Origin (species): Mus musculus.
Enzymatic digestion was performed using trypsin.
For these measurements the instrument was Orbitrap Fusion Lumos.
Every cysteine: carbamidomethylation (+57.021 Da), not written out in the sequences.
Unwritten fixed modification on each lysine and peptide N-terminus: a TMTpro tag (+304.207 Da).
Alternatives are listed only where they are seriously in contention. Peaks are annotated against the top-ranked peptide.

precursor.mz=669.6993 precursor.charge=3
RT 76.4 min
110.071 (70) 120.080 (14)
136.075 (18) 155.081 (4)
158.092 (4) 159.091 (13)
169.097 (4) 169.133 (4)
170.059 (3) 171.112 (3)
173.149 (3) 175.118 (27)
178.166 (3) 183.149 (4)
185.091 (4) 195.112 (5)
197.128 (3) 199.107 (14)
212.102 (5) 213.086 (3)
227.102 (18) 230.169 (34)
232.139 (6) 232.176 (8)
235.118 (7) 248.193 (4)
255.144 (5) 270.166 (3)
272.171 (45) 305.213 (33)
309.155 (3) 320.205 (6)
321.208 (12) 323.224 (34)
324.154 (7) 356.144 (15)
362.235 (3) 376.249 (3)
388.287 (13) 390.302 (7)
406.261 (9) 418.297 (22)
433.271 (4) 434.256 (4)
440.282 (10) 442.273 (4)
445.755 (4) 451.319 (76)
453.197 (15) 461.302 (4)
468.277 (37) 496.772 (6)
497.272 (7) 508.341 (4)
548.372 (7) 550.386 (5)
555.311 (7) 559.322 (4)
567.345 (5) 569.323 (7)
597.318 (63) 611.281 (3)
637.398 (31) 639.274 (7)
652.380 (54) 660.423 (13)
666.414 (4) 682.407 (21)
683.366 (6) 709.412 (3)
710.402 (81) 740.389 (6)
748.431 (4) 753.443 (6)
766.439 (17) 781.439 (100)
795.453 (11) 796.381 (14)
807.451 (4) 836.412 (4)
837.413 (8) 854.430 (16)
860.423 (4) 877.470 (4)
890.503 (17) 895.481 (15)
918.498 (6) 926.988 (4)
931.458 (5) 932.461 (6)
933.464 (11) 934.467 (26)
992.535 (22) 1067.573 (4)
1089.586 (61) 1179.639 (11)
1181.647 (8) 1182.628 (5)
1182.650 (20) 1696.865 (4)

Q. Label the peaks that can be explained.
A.
451.319,y1+
637.398,y2+
766.439,y3+
895.481,y4+
992.535,y5+
496.772,y5++
1089.586,y6+
468.277,b1+
597.318,b2+
710.402,b3+
781.439,b4+
918.498,b5+
748.431,y3-H2O+
877.470,y4-H2O+
440.282,a1+
569.323,a2+
682.407,a3+
753.443,a4+
890.503,a5+
195.112,int(PP)
199.107,int(PE-CO)
227.102,int(PE)
235.118,int(HP)
324.154,int(PPE)
356.144,int(PEE)
453.197,int(PPEE)
639.274,int(PPEEW)
110.071,imm(H)
136.075,imm(Y)
159.091,imm(W)
305.213,intact tag
497.272,y5++ isotope

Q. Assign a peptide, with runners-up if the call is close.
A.
  YELAHPPEEWK (firm)